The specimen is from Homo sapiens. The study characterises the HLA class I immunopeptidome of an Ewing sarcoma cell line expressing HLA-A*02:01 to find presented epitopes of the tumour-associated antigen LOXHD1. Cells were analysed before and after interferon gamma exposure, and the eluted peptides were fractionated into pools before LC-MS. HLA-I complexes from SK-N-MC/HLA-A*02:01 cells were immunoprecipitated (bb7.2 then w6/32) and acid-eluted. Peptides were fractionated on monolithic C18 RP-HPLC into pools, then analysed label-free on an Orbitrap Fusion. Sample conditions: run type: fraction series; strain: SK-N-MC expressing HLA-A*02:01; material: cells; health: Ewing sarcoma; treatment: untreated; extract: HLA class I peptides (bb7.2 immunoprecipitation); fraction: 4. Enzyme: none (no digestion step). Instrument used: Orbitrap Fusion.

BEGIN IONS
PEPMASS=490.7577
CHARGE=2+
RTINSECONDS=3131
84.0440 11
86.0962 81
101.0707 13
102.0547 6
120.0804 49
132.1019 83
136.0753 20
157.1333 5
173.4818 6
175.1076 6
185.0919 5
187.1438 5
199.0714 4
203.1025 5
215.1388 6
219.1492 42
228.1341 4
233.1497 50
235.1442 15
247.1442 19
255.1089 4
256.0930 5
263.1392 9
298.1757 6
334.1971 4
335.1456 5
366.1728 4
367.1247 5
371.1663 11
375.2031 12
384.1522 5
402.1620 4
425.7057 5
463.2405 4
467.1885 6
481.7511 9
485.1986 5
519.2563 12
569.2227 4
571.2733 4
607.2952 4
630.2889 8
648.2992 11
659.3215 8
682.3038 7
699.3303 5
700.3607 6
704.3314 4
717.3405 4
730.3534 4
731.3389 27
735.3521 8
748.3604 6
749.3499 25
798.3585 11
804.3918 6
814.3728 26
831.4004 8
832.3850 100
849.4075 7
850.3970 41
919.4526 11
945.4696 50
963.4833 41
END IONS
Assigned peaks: [(132.10, "y1 +L"), (233.15, "y2 +T"), (263.14, "b2 +YV"), (519.26, "b5 +GQA"), (748.36, "b8 +GTA"), (849.41, "b9 +T"), (215.14, "y2-18"), (700.36, "y8-18"), (659.32, "b7-18"), (730.35, "b8-18"), (731.34, "b8-17"), (831.40, "b9-18"), (832.39, "b9-17"), (235.14, "a2"), (481.75, "parent-18(2+)"), (84.04, "Q-17 immonium"), (86.10, "L/I immonium"), (101.07, "Q immonium"), (136.08, "Y immonium")]
Plausible peptides:
* YVGQAGTATL	0.90
Modified residues: none; Chemical formula: C43H69N11O15; Mass error: +3.5 ppm; Bond coverage: 4 of 9; Protein: Catenin delta-1 (CTNND1, O60716); Residues: 193-202; Order not shown by the fragments: Y1-V2, G3-A5, G6-A8